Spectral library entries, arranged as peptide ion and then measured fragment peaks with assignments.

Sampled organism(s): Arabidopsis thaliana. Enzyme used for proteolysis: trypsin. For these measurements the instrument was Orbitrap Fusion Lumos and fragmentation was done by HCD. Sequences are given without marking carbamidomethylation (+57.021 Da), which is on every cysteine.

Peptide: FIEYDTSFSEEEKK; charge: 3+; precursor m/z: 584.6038
115.253		4.3
120.072		7.5
120.080		100.0 = imm. F
120.551		3.7
129.102		21.2 = y1-H2O
130.086		7.0 = y1-NH3
136.075		17.9 = imm. Y
147.112		21.8 = y1
152.675		4.5
157.132		7.0
173.091		6.9
178.316		23.8
215.139		5.8 = internal IE-CO
233.165		85.8 = a2
240.135		8.0
242.077		5.2
243.134		6.5 = internal IE
244.092		20.6
244.133		5.5
247.108		14.1
260.195		5.1
261.159		14.0 = b2
265.118		27.7
275.103		9.7
275.207		12.5 = y2
315.171		9.8
316.135		6.5
343.162		13.3
375.189		6.9 = y6++
390.128		11.7 = internal EYD-H2O
404.251		9.0 = y3
408.140		8.2 = internal EYD
491.186		7.1
499.291		11.4
501.309		6.3
515.281		7.9 = y4-H2O
540.318		5.6
566.338		12.4
641.377		6.7
662.339		7.8 = y5
681.813		9.4 = y11++
712.403		14.6
737.325		15.7 = y12-H2O++
746.327		12.0 = y12++
749.369		32.9 = y6
825.499		11.7
878.425		6.9 = y7-H2O
896.437		23.8 = y7
966.445		12.5 = y8-NH3
983.472		27.2 = y8
1084.511		17.0 = y9
1199.539		22.9 = y10
Assignment confidence: very strong, 99%

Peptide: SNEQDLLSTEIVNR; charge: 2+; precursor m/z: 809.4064
120.081		5.2
126.116		4.6
129.066		4.7
129.102		5.0
136.987		4.4
141.101		4.5
175.119		13.9 = y1
175.403		5.1
178.315		14.6
185.056		9.6 = b2-NH3
201.122		8.3 = internal LS
201.619		5.5
202.082		23.7 = b2
228.476		5.6
240.099		9.3
244.093		8.8 = internal NE
272.133		7.6 = y2-NH3
289.162		12.3 = y2
314.100		7.0 = b3-NH3
331.126		18.2 = b3
355.127		13.2
373.132		6.4
388.230		12.5 = y3
404.613		6.1
434.597		6.5
501.316		15.3 = y4
557.192		6.8 = b5-NH3
576.618		6.7
630.356		7.5 = y5
725.427		6.5
731.407		19.9 = y6
818.439		100.0 = y7
931.523		66.7 = y8
1044.602		25.0 = y9
1045.592		9.1
1135.149		7.9
1159.635		39.7 = y10
1287.699		16.2 = y11
Assignment confidence: very strong, 99%

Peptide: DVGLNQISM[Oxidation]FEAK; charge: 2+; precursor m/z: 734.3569
110.726		3.6
120.081		7.6 = imm. F
123.755		4.3
129.102		12.7 = y1-H2O
130.086		6.7 = y1-NH3
143.118		14.1 = internal GL-CO
144.274		4.5
147.113		14.5 = y1
171.112		6.4 = internal GL
187.107		64.9 = a2
215.103		43.4 = b2
218.149		24.2 = y2
243.109		22.1 = internal NQ
244.167		6.6
272.124		100.0 = b3
277.117		5.8 = internal FE
285.156		9.7 = internal GLN
293.313		5.4
329.182		9.9 = y3-H2O
347.194		11.0 = y3
356.193		9.3 = internal LNQ
357.214		7.7 = a4
385.208		9.6 = b4
413.216		8.6 = internal GLNQ
482.230		7.3 = b5-NH3
490.233		6.5
494.265		20.6 = y4
625.882		6.7
638.155		6.6
641.297		13.9 = y5
660.325		6.6
664.331		29.7 = y6-CH4SO
728.331		71.2 = y6
777.420		19.0 = y7-CH4SO
841.413		37.0 = y7
888.440		8.5
905.465		10.5
952.454		7.3 = y8-NH3
969.472		17.3 = y8
979.438		6.0
1019.515		24.9 = y9-CH4SO
1066.477		6.2 = y9-NH3
1083.519		39.2 = y9
1093.508		7.7
1189.630		16.3 = y11-CH4SO
1253.628		15.3 = y11
1267.002		6.4
Assignment confidence: very strong, 99%

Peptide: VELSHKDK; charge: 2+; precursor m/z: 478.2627
110.071		7.6 = imm. H
117.505		3.6
124.115		4.3
129.102		21.1 = y1-H2O
130.086		10.2 = y1-NH3
133.142		4.4
139.358		4.8
147.112		10.8 = y1
175.119		7.4
180.676		4.9
201.123		100.0 = a2
210.025		5.1
225.098		11.2 = internal SH
229.118		87.4 = b2
262.140		13.0 = y2
266.160		14.6 = internal HK
335.011		5.4
353.193		7.9 = internal SHK
355.203		8.9 = y6-H2O++
364.211		19.0 = y6++
372.225		10.1 = y3-H2O
390.235		22.7 = y3
411.221		8.1 = b4-H2O
419.725		18.8 = y7-H2O++
428.733		22.5 = y7++
466.281		13.3 = internal LSHK
468.220		7.3 = internal SHKD
495.836		37.0
527.297		19.5 = y4
528.291		6.1
538.297		7.0
581.301		12.2
596.315		7.0 = y5-H2O
614.328		58.6 = y5
664.308		6.9
665.318		7.6
727.413		90.8 = y6
827.421		7.1
838.440		13.9 = y7-H2O
856.455		57.2 = y7
Assignment confidence: very strong, 99%

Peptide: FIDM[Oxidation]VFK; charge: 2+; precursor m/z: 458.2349
113.059		3.2
120.080		100.0 = imm. F
129.102		9.9 = y1-H2O
130.086		7.8 = y1-NH3
136.075		5.2
147.114		8.0 = y1
175.119		4.6
197.131		4.1
200.405		4.7
201.124		4.6
233.165		50.0 = a2
263.070		17.9 = internal DM[Oxidation]
294.182		24.1 = y2
298.140		9.5
335.767		4.7
362.140		15.0 = internal DM[Oxidation]V
372.960		6.2
373.231		5.6
390.977		23.4
393.249		11.8 = y3
440.273		6.6
540.292		7.3 = y4
570.364		4.8
580.819		4.8
591.316		34.5 = y5-CH4SO
655.315		41.6 = y5
704.394		13.8
768.396		15.1 = y6
Assignment confidence: very strong, 99%

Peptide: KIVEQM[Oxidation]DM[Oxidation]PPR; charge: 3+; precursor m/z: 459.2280
112.129		6.0
116.907		6.6
127.087		8.0
128.136		7.5
129.066		7.4
129.094		6.0
129.102		69.9
131.082		7.6
135.868		7.0
136.075		9.6
139.600		6.8
140.903		7.2
147.076		6.7
147.112		17.8
149.044		20.7
153.769		6.8
158.092		7.7 = y1-NH3
167.055		18.3
173.129		13.5
175.119		39.9 = y1
178.338		37.6
178.608		8.1
182.100		9.0
187.146		8.5
191.941		9.6
197.128		8.7
197.165		12.2
221.085		14.7
225.042		24.5
226.128		11.1
239.095		32.5
252.651		9.7
272.171		25.6 = y2
295.105		16.1
299.061		35.8
332.699		8.7
338.184		40.0
341.255		14.7 = b3
341.698		12.0
351.210		10.8
352.200		10.1 = y3-NH3
360.192		10.7
369.121		10.8
369.225		100.0 = y3
410.887		10.7
452.263		12.7 = y4-CH4SO
453.210		20.7
470.296		19.6 = b4
477.825		14.6
495.835		23.1
499.266		9.4
503.278		10.0
503.753		14.0
516.260		19.8 = y4
560.292		19.1
567.292		18.4 = y5-CH4SO
605.450		10.2
631.286		17.7 = y5
716.360		12.7
860.434		12.2
Assignment confidence: very strong, 99%